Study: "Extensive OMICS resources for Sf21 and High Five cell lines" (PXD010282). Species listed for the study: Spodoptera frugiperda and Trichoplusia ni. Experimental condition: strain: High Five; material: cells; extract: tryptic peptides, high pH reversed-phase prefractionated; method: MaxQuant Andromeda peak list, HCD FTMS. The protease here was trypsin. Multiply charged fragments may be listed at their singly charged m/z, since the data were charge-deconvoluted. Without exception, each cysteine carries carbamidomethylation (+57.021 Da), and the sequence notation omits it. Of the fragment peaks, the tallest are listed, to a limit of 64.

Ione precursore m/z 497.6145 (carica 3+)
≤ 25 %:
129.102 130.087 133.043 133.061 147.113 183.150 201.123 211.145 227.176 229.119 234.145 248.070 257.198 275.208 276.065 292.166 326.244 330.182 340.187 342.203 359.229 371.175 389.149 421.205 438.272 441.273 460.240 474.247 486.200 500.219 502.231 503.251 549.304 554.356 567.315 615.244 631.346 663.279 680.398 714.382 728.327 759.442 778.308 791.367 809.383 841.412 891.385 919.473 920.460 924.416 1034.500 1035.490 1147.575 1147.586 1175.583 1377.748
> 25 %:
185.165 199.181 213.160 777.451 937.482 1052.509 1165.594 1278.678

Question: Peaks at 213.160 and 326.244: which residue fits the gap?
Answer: The spacing of 113.084 matches leucine or isoleucine (L/I), whose residue mass is 113.084.

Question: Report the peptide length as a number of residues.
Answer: 12 residues long.

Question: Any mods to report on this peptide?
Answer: No reportable modification.

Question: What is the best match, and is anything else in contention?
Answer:
#1 IVLLDCPLEYKK (confident, 99%)

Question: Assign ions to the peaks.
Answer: 129.102 y1-H2O; 130.087 y1-NH3; 133.043 Imm-C(cam); 147.113 y1; 183.150 int PL-CO; 185.165 a2; 199.181 int LL-CO; 201.123 int LD-CO; 211.145 int PL; 213.160 b2; 227.176 int LL; 229.119 int LD; 248.070 int DC-CO; 257.198 y2-H2O; 275.208 y2; 276.065 int DC; 292.166 int YK; 326.244 b3; 340.187 int PLE; 342.203 int LLD; 371.175 int CPL; 389.149 int LDC; 438.272 y3; 441.273 int VLLD; 460.240 y7-H2O²⁺; 486.200 int LDCP; 500.219 int CPLE; 502.231 int LLDC; 503.251 int PLEY; 549.304 y4-H2O; 554.356 b5; 567.315 y4; 631.346 int PLEYK; 680.398 y5; 714.382 b6; 759.442 y6-H2O; 777.451 y6; 919.473 y7-H2O; 920.460 y7-NH3; 937.482 y7; 1034.500 y8-H2O; 1035.490 y8-NH3; 1052.509 y8; 1147.586 y9-H2O; 1165.594 y9; 1278.678 y10; 1377.748 y11

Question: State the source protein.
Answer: T-complex protein 1 subunit gamma (LOC113503333, A0A7E5WJN2, Trichoplusia ni), residues 240 to 251.